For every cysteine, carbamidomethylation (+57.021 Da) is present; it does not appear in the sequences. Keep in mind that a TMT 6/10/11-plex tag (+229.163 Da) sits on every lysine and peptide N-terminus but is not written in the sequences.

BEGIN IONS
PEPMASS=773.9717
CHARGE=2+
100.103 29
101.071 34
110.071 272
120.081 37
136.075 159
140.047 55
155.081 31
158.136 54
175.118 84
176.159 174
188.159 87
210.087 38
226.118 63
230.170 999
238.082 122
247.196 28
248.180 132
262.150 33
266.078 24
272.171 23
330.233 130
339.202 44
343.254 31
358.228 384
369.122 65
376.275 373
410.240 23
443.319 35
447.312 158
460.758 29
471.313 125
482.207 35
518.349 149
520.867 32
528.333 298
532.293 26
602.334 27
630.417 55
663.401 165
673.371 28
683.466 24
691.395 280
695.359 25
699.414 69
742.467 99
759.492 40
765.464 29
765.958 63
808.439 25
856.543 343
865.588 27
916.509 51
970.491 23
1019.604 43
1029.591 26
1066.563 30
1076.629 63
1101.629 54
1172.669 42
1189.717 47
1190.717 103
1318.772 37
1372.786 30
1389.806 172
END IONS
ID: QLGYPGALAAK
Confidence: 99%
Close rivals: none in contention
Chemical formula: C66[13C]8H121N15[15N]2O18
Calculated monoisotopic mass: 1545.9285 Da
Error: +0.3 ppm
Explained intensity: 65%
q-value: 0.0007
From protein: SRCR domain-containing protein (NEMVEDRAFT_v1g124706, A7SND8)
Location: 147-157
Protein's organism: Nematostella vectensis
Residues the ladder does not order: G6-A7
Marked peaks: imm(Q) 101.071, imm(Y) 136.075, internal PG 155.081, internal PGA 226.118, whole tag 230.170, a1 330.233, internal PGAL 339.202, b1 358.228, y1 376.275, internal PGALA 410.240, a2 443.319, y2 447.312, b2 471.313, y3 518.349, b3 528.333, a4 663.401, b4 691.395, y6-NH3 742.467, y6 759.492, precursor-NH3^2 765.464, y7 856.543, b7 916.509, y8 1019.604, b8 1029.591, y9 1076.629, y10 1189.717

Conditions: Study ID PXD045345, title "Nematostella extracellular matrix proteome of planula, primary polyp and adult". Biological source: Nematostella vectensis. The sample: material: decellularized mesoglea (extracellular matrix). The sample was digested using trypsin. Analysis was carried out on Q Exactive.